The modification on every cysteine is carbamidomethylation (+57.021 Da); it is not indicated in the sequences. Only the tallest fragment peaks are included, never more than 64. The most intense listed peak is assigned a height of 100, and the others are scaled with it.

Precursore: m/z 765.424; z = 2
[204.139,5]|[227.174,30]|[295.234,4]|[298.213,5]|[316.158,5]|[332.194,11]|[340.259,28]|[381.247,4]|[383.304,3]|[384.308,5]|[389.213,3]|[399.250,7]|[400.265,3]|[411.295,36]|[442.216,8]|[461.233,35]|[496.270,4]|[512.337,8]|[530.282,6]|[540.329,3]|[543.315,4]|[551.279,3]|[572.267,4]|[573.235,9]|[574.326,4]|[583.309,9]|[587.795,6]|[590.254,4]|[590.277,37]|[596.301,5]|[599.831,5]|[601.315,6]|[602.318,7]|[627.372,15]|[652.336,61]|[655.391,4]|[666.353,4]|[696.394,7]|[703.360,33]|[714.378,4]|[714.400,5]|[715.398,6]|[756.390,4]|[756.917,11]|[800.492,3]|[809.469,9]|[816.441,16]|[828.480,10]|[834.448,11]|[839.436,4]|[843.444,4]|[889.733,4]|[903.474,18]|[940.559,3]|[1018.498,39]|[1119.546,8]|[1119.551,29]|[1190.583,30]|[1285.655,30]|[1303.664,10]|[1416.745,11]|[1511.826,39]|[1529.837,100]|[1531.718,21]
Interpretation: LLLATDSLLEEQGK
P(correct): 0.99
Modifications: none; Formula: C67H116N16O24; Monoisotopic mass: 1528.8348 Da; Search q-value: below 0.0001; Protein's organism: Akkermansia muciniphila; Measured neutral mass: 1528.833 Da; Order not shown by the fragments: Q12-K14
Ion assignments:
[204.139,5] ?|[227.174,30] b2+|[295.234,4] ?|[298.213,5] LLA internal|[316.158,5] ?|[332.194,11] y3+|[340.259,28] b3+|[381.247,4] ?|[383.304,3] ?|[384.308,5] ?|[389.213,3] ?|[399.250,7] ?|[400.265,3] ?|[411.295,36] b4+|[442.216,8] ?|[461.233,35] y4+|[496.270,4] ?|[512.337,8] b5+|[530.282,6] ?|[540.329,3] ?|[543.315,4] ?|[551.279,3] y10-H2O++|[572.267,4] y5-H2O+|[573.235,9] ?|[574.326,4] ?|[583.309,9] ?|[587.795,6] ?|[590.254,4] ?|[590.277,37] y5+|[596.301,5] ?|[599.831,5] ?|[601.315,6] ?|[602.318,7] ?|[627.372,15] b6+|[652.336,61] y12++|[655.391,4] ?|[666.353,4] ?|[696.394,7] b7-H2O+|[703.360,33] y6+|[714.378,4] ?|[714.400,5] b7+|[715.398,6] ?|[756.390,4] ?|[756.917,11] parent-NH3++|[800.492,3] ?|[809.469,9] b8-H2O+|[816.441,16] y7+|[828.480,10] ?|[834.448,11] ?|[839.436,4] ?|[843.444,4] ?|[889.733,4] ?|[903.474,18] y8+|[940.559,3] b9+|[1018.498,39] y9+|[1119.546,8] ?|[1119.551,29] y10+|[1190.583,30] y11+|[1285.655,30] y12-H2O+|[1303.664,10] y12+|[1416.745,11] y13+|[1511.826,39] ?|[1529.837,100] parent+|[1531.718,21] ?

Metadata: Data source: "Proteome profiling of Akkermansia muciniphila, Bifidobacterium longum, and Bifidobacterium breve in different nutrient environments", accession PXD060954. The biological source of the sample is Akkermansia muciniphila ATCC BAA-835. The sample: strain: ATCC BAA-835; treatment: monoculture; medium: BHI base medium; material: cell pellet; time: 24 h. Proteins were subjected to digestion with trypsin. MS used: timsTOF Pro.